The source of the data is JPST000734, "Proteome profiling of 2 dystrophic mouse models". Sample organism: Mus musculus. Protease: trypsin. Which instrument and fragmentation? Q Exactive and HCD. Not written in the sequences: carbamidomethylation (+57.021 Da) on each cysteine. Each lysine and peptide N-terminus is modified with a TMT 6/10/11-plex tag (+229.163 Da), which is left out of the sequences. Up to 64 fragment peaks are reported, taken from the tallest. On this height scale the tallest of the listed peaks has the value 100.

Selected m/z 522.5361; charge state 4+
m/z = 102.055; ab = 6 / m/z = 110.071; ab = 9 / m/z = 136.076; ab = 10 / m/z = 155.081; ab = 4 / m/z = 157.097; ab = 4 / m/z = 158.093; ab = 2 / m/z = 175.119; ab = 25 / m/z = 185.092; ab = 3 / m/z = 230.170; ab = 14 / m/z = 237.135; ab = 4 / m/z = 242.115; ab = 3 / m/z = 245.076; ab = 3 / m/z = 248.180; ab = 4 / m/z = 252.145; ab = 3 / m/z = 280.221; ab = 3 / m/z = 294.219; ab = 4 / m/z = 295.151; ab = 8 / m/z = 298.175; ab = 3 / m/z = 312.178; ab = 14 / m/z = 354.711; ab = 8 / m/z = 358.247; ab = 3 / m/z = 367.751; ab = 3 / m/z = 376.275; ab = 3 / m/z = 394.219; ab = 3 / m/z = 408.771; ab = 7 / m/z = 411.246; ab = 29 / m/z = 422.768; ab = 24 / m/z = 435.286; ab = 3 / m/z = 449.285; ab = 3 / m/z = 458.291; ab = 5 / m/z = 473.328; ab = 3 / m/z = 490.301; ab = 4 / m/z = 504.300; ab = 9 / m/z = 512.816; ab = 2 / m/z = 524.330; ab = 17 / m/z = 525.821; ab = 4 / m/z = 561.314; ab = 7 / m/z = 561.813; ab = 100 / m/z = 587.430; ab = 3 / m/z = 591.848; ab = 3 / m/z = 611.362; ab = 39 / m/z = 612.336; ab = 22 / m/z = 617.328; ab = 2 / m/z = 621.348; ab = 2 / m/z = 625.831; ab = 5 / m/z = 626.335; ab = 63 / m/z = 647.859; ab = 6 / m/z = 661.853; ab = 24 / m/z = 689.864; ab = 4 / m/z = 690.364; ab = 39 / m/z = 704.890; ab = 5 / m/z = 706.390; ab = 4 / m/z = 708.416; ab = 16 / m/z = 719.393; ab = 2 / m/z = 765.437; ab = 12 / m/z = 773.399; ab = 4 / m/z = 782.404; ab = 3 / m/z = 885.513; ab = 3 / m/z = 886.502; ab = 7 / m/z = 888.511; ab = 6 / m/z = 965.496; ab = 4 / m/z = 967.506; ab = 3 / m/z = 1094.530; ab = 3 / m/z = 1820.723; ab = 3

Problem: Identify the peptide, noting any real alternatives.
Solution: KQEYDEAGPSIVHR
Confidence in the match: confident

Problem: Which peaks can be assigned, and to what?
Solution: y1 +R at 175.119, y2 +H at 312.178, y3 +V at 411.246, y4 +I at 524.330, y5 +S at 611.362, y6 +P at 708.416, y6 2+ at 354.711, y7 +G at 765.437, b1 +K at 587.430, b1 2+ at 294.219, b2 2+ +Q at 358.247, b3 2+ +E at 422.768, b4 2+ +Y at 504.300, b5 2+ +D at 561.813, b6 2+ +E at 626.335, b7 2+ +A at 661.853, b8 2+ +G at 690.364, b10 2+ +PS at 782.404, y1-NH3 at 158.093, y2-NH3 at 295.151, y3-NH3 at 394.219, b6-H2O 2+ at 617.328, b10-H2O 2+ at 773.399, internal GP at 155.081, internal PS-CO at 157.097, internal PS at 185.092, internal VH at 237.135, internal GPS at 242.115, internal DE at 245.076, internal PSI at 298.175, immonium E at 102.055, immonium H at 110.071, immonium Y at 136.076, tag ion at 230.170